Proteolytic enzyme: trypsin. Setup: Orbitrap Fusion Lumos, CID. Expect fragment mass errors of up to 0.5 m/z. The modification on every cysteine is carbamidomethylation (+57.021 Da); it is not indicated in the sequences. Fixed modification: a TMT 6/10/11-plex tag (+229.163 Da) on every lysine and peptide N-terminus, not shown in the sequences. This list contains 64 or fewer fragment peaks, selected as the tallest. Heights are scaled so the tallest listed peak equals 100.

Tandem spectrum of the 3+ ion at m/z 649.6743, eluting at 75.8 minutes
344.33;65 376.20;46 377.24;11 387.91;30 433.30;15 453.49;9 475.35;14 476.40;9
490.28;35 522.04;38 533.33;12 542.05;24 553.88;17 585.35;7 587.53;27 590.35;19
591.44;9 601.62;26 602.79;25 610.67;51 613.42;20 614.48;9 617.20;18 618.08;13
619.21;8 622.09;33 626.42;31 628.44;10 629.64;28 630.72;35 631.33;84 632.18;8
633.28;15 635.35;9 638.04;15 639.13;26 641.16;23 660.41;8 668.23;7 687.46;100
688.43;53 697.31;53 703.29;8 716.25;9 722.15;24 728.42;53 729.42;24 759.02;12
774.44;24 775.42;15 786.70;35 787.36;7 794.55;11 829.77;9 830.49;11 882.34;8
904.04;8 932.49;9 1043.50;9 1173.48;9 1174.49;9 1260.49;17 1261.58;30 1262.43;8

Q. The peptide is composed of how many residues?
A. It has 14 residues.

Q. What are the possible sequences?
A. VQGVDPGCMSPDVK, probability 0.99

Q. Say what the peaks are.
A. y(4) 2+ 344.33, y(1) 376.20, y(1) 13C 377.24, y(5) 2+ 387.91, y(6) 2+ 453.49, y(2) 475.35, b(8) 2+ 522.04, y(7) 2+ 533.33, a(4) 585.35, b(9) 2+ 587.53, y(3) 590.35, y(3) 13C 591.44, y(9) 2+ 610.67, b(4) 613.42, b(4) 13C 614.48, b(10)-H2O 2+ 622.09, b(10) 2+ 630.72, y(10) 2+ 668.23, y(4) 687.46, y(4) 13C 688.43, b(5) 728.42, b(5) 13C 729.42, y(5) 774.44, y(5) 13C 775.42, b(13) 2+ 786.70, b(7) 882.34, b(9) 1173.48, b(10) 1260.49